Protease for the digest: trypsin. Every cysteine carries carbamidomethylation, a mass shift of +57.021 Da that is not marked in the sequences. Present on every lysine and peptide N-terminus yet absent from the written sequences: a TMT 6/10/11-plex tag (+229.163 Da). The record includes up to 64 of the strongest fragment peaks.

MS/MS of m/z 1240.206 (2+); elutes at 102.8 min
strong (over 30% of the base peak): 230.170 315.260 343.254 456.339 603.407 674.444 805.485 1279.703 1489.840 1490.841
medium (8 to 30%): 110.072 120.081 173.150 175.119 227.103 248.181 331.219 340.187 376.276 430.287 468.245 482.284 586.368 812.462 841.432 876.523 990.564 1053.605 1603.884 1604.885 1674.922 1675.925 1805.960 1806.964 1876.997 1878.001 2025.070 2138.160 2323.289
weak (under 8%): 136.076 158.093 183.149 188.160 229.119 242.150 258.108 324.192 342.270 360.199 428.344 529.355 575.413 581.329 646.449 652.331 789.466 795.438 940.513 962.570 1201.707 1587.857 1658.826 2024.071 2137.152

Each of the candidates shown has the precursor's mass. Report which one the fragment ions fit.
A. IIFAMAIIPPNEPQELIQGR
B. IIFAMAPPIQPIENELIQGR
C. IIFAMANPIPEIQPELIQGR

Choice C (IIFAMANPIPEIQPELIQGR).

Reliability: very high
What each peak is: 175.119 = y(1) +R | 360.199 = y(3) +QG | 586.368 = y(5) +LI | 812.462 = y(7) +PE | 940.513 = y(8) +Q | 1053.605 = y(9) +I | 1279.703 = y(11) +PE | 1489.840 = y(13) +PI | 1603.884 = y(14) +N | 1674.922 = y(15) +A | 1805.960 = y(16) +M | 1876.997 = y(17) +A | 2024.071 = y(18) +F | 2137.152 = y(19) +I | 343.254 = b(1) +I | 456.339 = b(2) +I | 603.407 = b(3) +F | 674.444 = b(4) +A | 805.485 = b(5) +M | 876.523 = b(6) +A | 990.564 = b(7) +N | 158.093 = y(1)-NH3 | 795.438 = y(7)-NH3 | 315.260 = a(1) | 428.344 = a(2) | 575.413 = a(3) | 646.449 = a(4) | 962.570 = a(7) | 227.103 = int. PE | 242.150 = int. IQ | 340.187 = int. IPE | 468.245 = int. PEIQ | 581.329 = int. PELIQ | 120.081 = immonium F | 230.170 = intact tag | 1490.841 = y(13) iso1 | 1604.885 = y(14) iso1 | 1675.925 = y(15) iso1 | 1806.964 = y(16) iso1 | 1878.001 = y(17) iso1